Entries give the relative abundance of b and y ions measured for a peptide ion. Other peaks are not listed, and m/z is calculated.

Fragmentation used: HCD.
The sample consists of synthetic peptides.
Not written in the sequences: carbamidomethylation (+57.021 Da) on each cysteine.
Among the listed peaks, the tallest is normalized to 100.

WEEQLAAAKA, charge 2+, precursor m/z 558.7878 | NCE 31
218.150	37	y2
289.187	26	y3
316.129	52	b2
360.224	30	y4
431.261	37	y5
445.172	15	b3
544.345	26	y6
672.404	22	y7
801.446	100	y8
930.489	56	y9

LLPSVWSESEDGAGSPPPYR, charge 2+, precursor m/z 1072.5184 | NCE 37
175.119	19	y1
227.175	13	b2
435.235	10	y3
532.288	23	y4
629.341	100	y5
716.373	11	y6
773.394	28	y7
844.431	7	y8
901.453	83	y9
1016.480	29	y10
1145.522	17	y11
1232.554	38	y12
1361.597	26	y13
1448.629	58	y14
1634.708	36	y15
1820.809	5	y17

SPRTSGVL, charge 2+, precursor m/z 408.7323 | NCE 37
132.102	58	y1
185.092	2	b2
231.170	2	y2
341.193	7	b3
442.241	3	b4
529.273	6	b5
586.294	100	b6
632.373	1	y6
685.363	18	b7

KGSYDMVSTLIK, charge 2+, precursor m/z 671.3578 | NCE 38
147.113	100	y1
186.124	16	b2
260.197	58	y2
273.156	8	b3
341.647	3	b6²⁺
373.281	15	y3
391.181	7	b7²⁺
434.697	4	b8²⁺
436.219	8	b4
474.329	15	y4
551.246	28	b5
561.361	24	y5
660.429	9	y6
682.286	50	b6
781.355	32	b7
791.470	11	y7
868.387	14	b8
906.496	9	y8
969.435	34	b9
1069.560	4	y9
1082.519	22	b10
1156.592	7	y10
1195.603	4	b11
1213.613	12	y11

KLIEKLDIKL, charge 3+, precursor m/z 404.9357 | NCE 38
132.102	37	y1
242.186	42	b2
260.197	100	y2
355.270	16	b3
373.281	21	y3
484.313	16	b4
488.308	16	y4
858.529	5	y7

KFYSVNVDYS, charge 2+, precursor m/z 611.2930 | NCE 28
106.050	13	y1
269.113	34	y2
276.171	4	b2
370.192	3	b6²⁺
384.140	2	y3
419.727	4	b7²⁺
439.234	11	b3
477.240	4	b8²⁺
526.266	5	b4
597.251	1	y5
625.334	21	b5
739.377	25	b6
838.446	17	b7
953.473	100	b8
1116.536	8	b9

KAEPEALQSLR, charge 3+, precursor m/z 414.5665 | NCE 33
175.119	36	y1
200.139	5	b2
252.150	1	y4²⁺
278.142	3	b5²⁺
288.203	12	y2
308.692	1	y5²⁺
329.182	24	b3
375.235	64	y3
426.235	11	b4
503.294	100	y4
555.277	31	b5
616.378	20	y5
626.314	64	b6
687.415	11	y6
739.398	8	b7

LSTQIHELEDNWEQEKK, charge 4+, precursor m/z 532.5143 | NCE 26
147.113	2	y1
201.123	12	b2
275.208	5	y2
424.219	2	y6²⁺
481.241	6	y7²⁺
532.309	6	y4
538.754	2	y8²⁺
566.609	2	y13³⁺
609.295	4	y14³⁺
642.978	58	y15³⁺
659.817	2	y10²⁺
660.981	6	b16³⁺
661.352	6	y5
671.989	100	y16³⁺
724.339	4	y11²⁺
792.868	9	y12²⁺
847.431	1	y6
849.410	6	y13²⁺
913.439	2	y14²⁺

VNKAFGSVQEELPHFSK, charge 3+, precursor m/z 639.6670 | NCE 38
147.113	28	y1
207.129	23	b4²⁺
214.119	12	b2
234.145	24	y2
308.166	9	y5²⁺
342.214	5	b3
381.213	48	y3
413.251	13	b4
518.272	32	y4
560.319	8	b5
615.325	100	y5
617.341	7	b6
704.373	13	b7
728.409	14	y6
803.441	3	b8
857.452	11	y7
986.494	12	y8
1114.553	3	y9
1357.675	3	y12